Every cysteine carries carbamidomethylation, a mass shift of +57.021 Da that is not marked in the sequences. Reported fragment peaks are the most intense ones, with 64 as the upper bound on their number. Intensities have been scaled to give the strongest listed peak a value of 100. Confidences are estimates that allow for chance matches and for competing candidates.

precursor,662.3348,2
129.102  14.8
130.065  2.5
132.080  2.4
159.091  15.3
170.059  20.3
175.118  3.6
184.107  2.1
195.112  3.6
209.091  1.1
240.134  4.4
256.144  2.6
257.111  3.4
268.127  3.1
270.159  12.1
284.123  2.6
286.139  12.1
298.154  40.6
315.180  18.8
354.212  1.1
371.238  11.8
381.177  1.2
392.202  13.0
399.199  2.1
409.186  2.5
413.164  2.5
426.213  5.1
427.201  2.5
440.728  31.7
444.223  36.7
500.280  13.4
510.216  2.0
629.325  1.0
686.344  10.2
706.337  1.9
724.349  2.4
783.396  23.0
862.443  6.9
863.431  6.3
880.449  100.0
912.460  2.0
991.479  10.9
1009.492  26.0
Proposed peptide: WKEPPGEEPVR
ID confidence: 0.99
Molecular formula: C60H90N16O18
Calculated monoisotopic mass: 1322.6619 Da
Error: -5.2 ppm
Protein: Spindlin interactor and repressor of chromatin-binding protein (SPINDOC, Q9BUA3)
Protein's organism: Homo sapiens
Residues whose order the peaks leave open: W1-K2, P9-V10
Fragment annotation:
880.449,y8
298.154,b2-NH3
444.223,b3
440.728,y8(2+)
1009.492,y9
783.396,y7
315.180,b2
159.091,immonium W
500.280,y4
392.202,y7(2+)
371.238,y3
991.479,y9-H2O
686.344,y6
862.443,y8-H2O
426.213,b3-H2O
195.112,int(PP)
175.118,y1
284.123,int(PGE)
413.164,int(PGEE)
427.201,b3-NH3
510.216,int(PPGEE)
381.177,int(EPPG)
354.212,y3-NH3
629.325,y5

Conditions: Sampled organism(s): Homo sapiens. Cleaved with trypsin. Fragmentation technique: HCD.